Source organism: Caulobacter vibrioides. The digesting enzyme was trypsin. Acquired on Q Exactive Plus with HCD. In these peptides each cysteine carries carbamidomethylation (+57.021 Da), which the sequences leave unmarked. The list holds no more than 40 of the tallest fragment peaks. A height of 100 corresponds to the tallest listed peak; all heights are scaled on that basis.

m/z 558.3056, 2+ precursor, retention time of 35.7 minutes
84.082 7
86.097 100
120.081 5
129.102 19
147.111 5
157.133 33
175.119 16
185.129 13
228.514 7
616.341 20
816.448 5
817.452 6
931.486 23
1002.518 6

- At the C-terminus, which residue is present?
  Arginine, R.

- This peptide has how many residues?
  10 amino acid residues.

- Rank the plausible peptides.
  LADSIEQALR, 0.99

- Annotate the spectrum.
  175.119 (y1) | 616.341 (y5) | 816.448 (y7) | 931.486 (y8) | 1002.518 (y9) | 185.129 (b2) | 157.133 (a2) | 86.097 (imm(L/I))

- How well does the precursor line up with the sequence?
  The m/z calculates to 558.3064, so the error is -1.4 ppm.

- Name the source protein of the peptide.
  UvrABC system protein A (uvrA, A0A0H3CB72), residues 221 to 230.